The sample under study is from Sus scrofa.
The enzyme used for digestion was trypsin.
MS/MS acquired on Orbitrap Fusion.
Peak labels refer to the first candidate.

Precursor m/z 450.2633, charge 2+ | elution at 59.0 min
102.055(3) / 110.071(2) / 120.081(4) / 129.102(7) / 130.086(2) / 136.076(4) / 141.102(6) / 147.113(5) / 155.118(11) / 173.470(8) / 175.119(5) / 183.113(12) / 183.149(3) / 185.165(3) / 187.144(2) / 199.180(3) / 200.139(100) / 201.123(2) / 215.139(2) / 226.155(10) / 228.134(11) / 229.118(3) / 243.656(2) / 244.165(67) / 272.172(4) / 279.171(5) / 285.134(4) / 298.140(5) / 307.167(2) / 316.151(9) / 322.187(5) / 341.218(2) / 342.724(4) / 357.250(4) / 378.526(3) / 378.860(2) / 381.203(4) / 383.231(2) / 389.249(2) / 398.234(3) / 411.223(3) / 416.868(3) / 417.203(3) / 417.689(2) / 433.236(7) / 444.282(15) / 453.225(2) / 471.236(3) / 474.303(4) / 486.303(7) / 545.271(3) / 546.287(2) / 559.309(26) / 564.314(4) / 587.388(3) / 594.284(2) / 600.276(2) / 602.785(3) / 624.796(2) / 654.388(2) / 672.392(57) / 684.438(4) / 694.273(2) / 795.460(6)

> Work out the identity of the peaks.
mz,ion
129.102,y1-H2O
130.086,y1-NH3
147.113,y1
183.113,int SL-H2O
200.139,a2
201.123,int SL
226.155,y2-H2O
228.134,b2
229.118,int ID
244.165,y2
298.140,int IDS-H2O
316.151,int IDS
341.218,b3
357.250,y3
444.282,y4
559.309,y5
654.388,y6-H2O
672.392,y6

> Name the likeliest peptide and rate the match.
NIIDSLPK [almost certain, 99%]

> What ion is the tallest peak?
mz=200.139; ion=a2; description=the first 2 residues (NI), charge 1+, minus CO

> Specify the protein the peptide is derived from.
Parotid secretory protein (A0A4X1T1Z0), residues 230 to 237; the same sequence is also encoded elsewhere (other genes: 1).